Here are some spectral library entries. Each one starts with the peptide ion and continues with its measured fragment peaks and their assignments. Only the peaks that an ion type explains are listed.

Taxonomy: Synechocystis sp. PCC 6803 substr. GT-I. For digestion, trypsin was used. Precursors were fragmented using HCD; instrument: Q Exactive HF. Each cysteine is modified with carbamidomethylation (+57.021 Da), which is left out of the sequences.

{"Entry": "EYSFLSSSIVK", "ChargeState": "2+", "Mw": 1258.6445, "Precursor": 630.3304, "peakList": [[102.055, 0.077, "a1"], [120.081, 0.902, "imm. F"], [129.102, 0.115, "y1-H2O"], [130.086, 0.091, "y1-NH3"], [136.076, 0.255, "imm. Y"], [147.113, 0.248, "y1"], [201.123, 0.052, "int LS"], [207.113, 0.249, "int SF-CO"], [235.108, 0.121, "int SF"], [246.182, 0.208, "y2"], [265.118, 1.000, "a2"], [275.103, 0.200, "b2-H2O"], [288.155, 0.045, "int LSS"], [293.113, 0.159, "b2"], [348.192, 0.054, "int SFL"], [359.266, 0.053, "y3"], [362.135, 0.290, "b3-H2O"], [375.186, 0.073, "int LSSS"], [380.144, 0.059, "b3"], [446.297, 0.097, "y4"], [509.202, 0.118, "b4-H2O"], [533.329, 0.198, "y5"], [620.361, 0.992, "y6"], [733.446, 0.808, "y7"], [880.514, 0.268, "y8"], [967.546, 0.567, "y9"]]}
ID confidence: confident

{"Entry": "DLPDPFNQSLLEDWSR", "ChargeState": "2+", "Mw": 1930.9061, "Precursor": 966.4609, "peakList": [[175.119, 0.077, "y1"], [185.092, 0.080, "int PD-CO"], [199.181, 0.035, "int LL-CO"], [201.124, 0.312, "a2"], [213.087, 0.518, "int PD"], [217.134, 0.165, "int PF-CO"], [227.175, 0.054, "int LL"], [229.119, 0.099, "b2"], [245.129, 0.134, "int PF"], [262.151, 0.087, "y2"], [310.140, 0.045, "int PDP"], [326.171, 0.055, "b3"], [359.171, 0.121, "int PFN"], [448.231, 0.260, "y3"], [457.208, 0.087, "int PDPF"], [487.230, 0.094, "int PFNQ"], [563.257, 0.195, "y4"], [571.251, 0.078, "int PDPFN"], [692.300, 0.272, "y5"], [699.310, 0.073, "int PDPFNQ"], [737.358, 0.051, "y12-H2O++"], [737.854, 0.169, "y12-NH3++"], [746.365, 1.000, "y12++"], [803.878, 0.063, "y13++"], [805.384, 0.314, "y6"], [843.893, 0.113, "y14-NH3++"], [852.405, 0.729, "y14++"], [918.467, 0.236, "y7"], [1005.501, 0.518, "y8"], [1116.534, 0.061, "y9-NH3"], [1133.560, 0.265, "y9"], [1230.578, 0.052, "y10-NH3"], [1247.602, 0.469, "y10"], [1394.671, 0.144, "y11"], [1491.724, 0.608, "y12"], [1606.751, 0.125, "y13"], [1703.804, 0.114, "y14"]]}
ID confidence: confident

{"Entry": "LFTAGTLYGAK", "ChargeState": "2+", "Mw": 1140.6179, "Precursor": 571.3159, "peakList": [[86.097, 0.884, "imm. L/I"], [120.081, 0.972, "imm. F"], [136.076, 0.136, "imm. Y"], [147.113, 0.082, "y1"], [201.124, 0.109, "y2-NH3"], [233.165, 1.000, "a2"], [261.160, 0.360, "b2"], [275.171, 0.177, "y3"], [344.198, 0.073, "b3-H2O"], [362.207, 0.102, "b3"], [432.236, 0.077, "y9-H2O++"], [438.236, 0.181, "y4"], [505.770, 0.176, "y10-H2O++"], [709.388, 0.429, "y7"], [780.426, 0.374, "y8"], [881.474, 0.702, "y9"], [1028.544, 0.088, "y10"]]}
ID confidence: confident

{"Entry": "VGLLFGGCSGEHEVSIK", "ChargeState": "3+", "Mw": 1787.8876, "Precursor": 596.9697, "peakList": [[129.102, 0.193, "a2"], [130.086, 0.193, "y1-NH3"], [133.043, 0.090, "imm. C(cam)"], [143.118, 0.069, "int GL-CO"], [147.113, 0.339, "y1"], [157.097, 0.185, "b2"], [171.113, 0.065, "int GL"], [199.181, 0.166, "int LL-CO"], [201.124, 0.049, "int SI"], [205.098, 0.062, "int FG"], [227.175, 0.079, "int LL"], [233.165, 0.334, "int LF-CO"], [260.197, 0.111, "y2"], [261.160, 0.106, "int LF"], [262.119, 0.051, "int FGG"], [270.181, 0.708, "b3"], [275.081, 0.063, "int GGC"], [284.197, 0.211, "int GLL"], [347.229, 0.275, "y3"], [355.271, 0.134, "a4"], [383.265, 0.075, "b4"], [446.298, 0.134, "y4"], [573.266, 0.097, "y10++"], [575.339, 0.102, "y5"], [601.777, 0.208, "y11++"], [630.288, 0.913, "y12++"], [694.816, 0.056, "y13-H2O++"], [703.822, 1.000, "y13++"], [712.400, 0.179, "y6"], [760.365, 0.230, "y14++"], [841.443, 0.056, "y7"], [845.417, 0.065, "y16++"], [845.921, 0.084, "y16++ isotope"], [898.463, 0.173, "y8"], [985.495, 0.254, "y9"], [1145.524, 0.058, "y10"], [1202.546, 0.064, "y11"], [1259.565, 0.241, "y12"], [1406.635, 0.045, "y13"]]}
ID confidence: confident

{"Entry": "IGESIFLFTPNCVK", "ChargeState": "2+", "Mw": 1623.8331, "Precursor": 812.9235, "peakList": [[120.081, 0.085, "imm. F"], [147.113, 0.045, "y1"], [171.113, 0.255, "b2"], [173.129, 0.059, "int SI-CO"], [187.071, 0.079, "int GE"], [201.124, 0.069, "int SI"], [217.082, 0.058, "int ES"], [233.165, 0.073, "int IF-CO"], [256.093, 0.102, "int GES-H2O"], [261.160, 0.127, "int IF"], [274.103, 0.186, "int GES"], [300.155, 0.203, "b3"], [330.182, 0.085, "int SIF-H2O"], [348.192, 0.090, "int SIF"], [359.192, 0.070, "a4"], [369.177, 0.373, "b4-H2O"], [372.134, 0.090, "int PNC"], [387.187, 0.258, "b4"], [406.212, 0.090, "y3"], [461.276, 0.045, "int SIFL"], [471.199, 0.093, "int PNCV"], [482.261, 0.086, "b5-H2O"], [520.255, 0.045, "y4"], [600.280, 0.045, "y5-NH3"], [617.308, 0.973, "y5"], [629.331, 0.080, "b6-H2O"], [647.341, 0.058, "b6"], [718.355, 0.506, "y6"], [847.413, 0.067, "y7-H2O"], [865.424, 0.687, "y7"], [978.508, 0.603, "y8"], [1107.562, 0.046, "y9-H2O"], [1125.577, 1.000, "y9"], [1238.661, 0.121, "y10"], [1325.695, 0.138, "y11"], [1511.757, 0.046, "y13"]]}
ID confidence: confident

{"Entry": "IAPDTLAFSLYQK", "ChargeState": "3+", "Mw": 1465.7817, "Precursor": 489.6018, "peakList": [[120.081, 1.000, "imm. F"], [129.102, 0.102, "y1-H2O"], [130.086, 0.071, "y1-NH3"], [136.076, 0.483, "imm. Y"], [147.113, 0.145, "y1"], [157.134, 0.253, "a2"], [173.129, 0.087, "int SL-CO"], [185.092, 0.028, "int PD-CO"], [185.128, 0.152, "b2"], [197.128, 0.046, "int TL-H2O"], [201.124, 0.894, "int SL"], [207.113, 0.059, "int FS-CO"], [213.087, 0.202, "int PD"], [215.140, 0.061, "int TL"], [235.108, 0.073, "int FS"], [257.160, 0.097, "y2-H2O"], [258.145, 0.125, "y2-NH3"], [275.172, 0.136, "y2"], [292.129, 0.174, "int YQ"], [296.124, 0.233, "int PDT-H2O"], [306.145, 0.026, "int AFS"], [314.134, 0.366, "int PDT"], [385.172, 0.050, "int APDT"], [427.220, 0.102, "int PDTL"], [438.235, 0.311, "y3"], [470.261, 0.081, "a5"], [480.246, 0.103, "b5-H2O"], [498.256, 0.234, "b5"], [551.319, 0.163, "y4"], [593.329, 0.051, "b6-H2O"], [611.340, 0.120, "b6"], [638.351, 0.437, "y5"], [682.376, 0.067, "b7"], [785.420, 0.268, "y6"], [856.456, 0.212, "y7"]]}
ID confidence: confident